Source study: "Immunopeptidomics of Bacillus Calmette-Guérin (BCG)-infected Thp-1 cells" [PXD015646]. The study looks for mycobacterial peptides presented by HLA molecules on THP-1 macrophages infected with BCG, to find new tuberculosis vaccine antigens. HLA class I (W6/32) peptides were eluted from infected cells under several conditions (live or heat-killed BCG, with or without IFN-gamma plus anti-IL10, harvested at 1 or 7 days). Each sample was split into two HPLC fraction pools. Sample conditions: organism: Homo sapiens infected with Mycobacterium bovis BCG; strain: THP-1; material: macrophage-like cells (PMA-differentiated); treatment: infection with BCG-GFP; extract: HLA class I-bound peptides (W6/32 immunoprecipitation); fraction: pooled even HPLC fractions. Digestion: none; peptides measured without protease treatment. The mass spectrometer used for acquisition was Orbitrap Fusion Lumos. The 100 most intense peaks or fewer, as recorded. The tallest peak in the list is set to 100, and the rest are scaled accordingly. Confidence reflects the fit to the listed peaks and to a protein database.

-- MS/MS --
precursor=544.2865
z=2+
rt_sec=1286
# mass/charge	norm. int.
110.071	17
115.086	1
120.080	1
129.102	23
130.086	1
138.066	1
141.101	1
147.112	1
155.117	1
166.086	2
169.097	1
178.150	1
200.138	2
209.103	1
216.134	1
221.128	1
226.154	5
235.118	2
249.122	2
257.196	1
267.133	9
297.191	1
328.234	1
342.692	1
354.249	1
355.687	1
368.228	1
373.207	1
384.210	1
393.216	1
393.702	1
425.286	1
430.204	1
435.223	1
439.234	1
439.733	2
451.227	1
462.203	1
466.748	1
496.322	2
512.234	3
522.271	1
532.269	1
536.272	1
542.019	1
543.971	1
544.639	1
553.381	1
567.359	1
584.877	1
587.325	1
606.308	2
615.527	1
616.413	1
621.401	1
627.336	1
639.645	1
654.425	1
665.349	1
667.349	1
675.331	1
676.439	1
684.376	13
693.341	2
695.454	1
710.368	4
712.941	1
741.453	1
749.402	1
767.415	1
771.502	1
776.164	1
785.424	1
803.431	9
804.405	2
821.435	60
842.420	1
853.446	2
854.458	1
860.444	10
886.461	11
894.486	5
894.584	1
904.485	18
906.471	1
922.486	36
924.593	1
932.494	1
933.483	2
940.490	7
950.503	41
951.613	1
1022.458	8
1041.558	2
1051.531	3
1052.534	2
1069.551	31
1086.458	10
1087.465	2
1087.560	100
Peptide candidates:
#1 HPRTNSKTF (99%)
PTMs: none | Calculated mass: 1086.5570 Da | Precursor mass error: +1.3 ppm | Backbone bonds with an ion: 6 of 8 | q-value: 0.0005 | Measured neutral mass: 1086.558 Da | Order taken from the database: R3-N5
Marked peaks: y1 = 166.086, y2 = 267.133, y7 = 853.446, y8 = 950.503, b2 = 235.118, b5 = 606.308, b6 = 693.341, b7 = 821.435, b8 = 922.486, y2-18 = 249.122, y8-18 = 932.494, y8-17 = 933.483, y8-18(2+) = 466.748, b3-18 = 373.207, b6-18 = 675.331, b7-18 = 803.431, b7-17 = 804.405, a6 = 665.349, a8 = 894.486, precursor = 1087.560, internal SK = 216.134, internal PRTNSK = 684.376, imm H = 110.071, imm F = 120.080